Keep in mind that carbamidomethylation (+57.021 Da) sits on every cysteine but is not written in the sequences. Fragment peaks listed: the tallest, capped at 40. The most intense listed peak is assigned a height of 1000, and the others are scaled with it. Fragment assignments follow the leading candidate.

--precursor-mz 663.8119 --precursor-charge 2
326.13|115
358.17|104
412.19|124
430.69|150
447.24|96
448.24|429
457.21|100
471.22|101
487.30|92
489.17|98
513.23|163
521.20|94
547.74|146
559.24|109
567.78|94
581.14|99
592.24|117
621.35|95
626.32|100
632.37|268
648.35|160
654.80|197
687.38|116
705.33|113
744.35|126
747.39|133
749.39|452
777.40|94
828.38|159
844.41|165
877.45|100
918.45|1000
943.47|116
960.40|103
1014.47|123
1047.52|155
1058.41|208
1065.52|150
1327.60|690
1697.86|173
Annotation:
m/z 448.24: y4
m/z 632.37: y6
m/z 747.39: y7
m/z 918.45: y9
m/z 1065.52: y10
m/z 844.41: y8-17
m/z 1047.52: y10-18
m/z 567.78: y11-18(2+)
Putative peptide: SSSFGNDAISVDK (very likely, 90%)
Mods: none
Chemical formula: C55H87N15O23
Theoretical neutral mass: 1325.6099 Da
Error: -0.5 ppm
Explained intensity: 33%
Bond coverage: 5 of 12
Organism: Schizosaccharomyces pombe
Neutral mass: 1325.609 Da
Order not shown by the fragments: G5-N6, A8-I9, S10-K13

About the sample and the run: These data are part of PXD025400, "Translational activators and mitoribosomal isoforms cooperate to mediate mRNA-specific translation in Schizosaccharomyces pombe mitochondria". The sample was sourced from Schizosaccharomyces pombe 927. Conditions of this sample: material: mitochondria; extract: anti-cMyc immunoprecipitate. The enzyme used for digestion was trypsin. Data acquired on timsTOF Pro.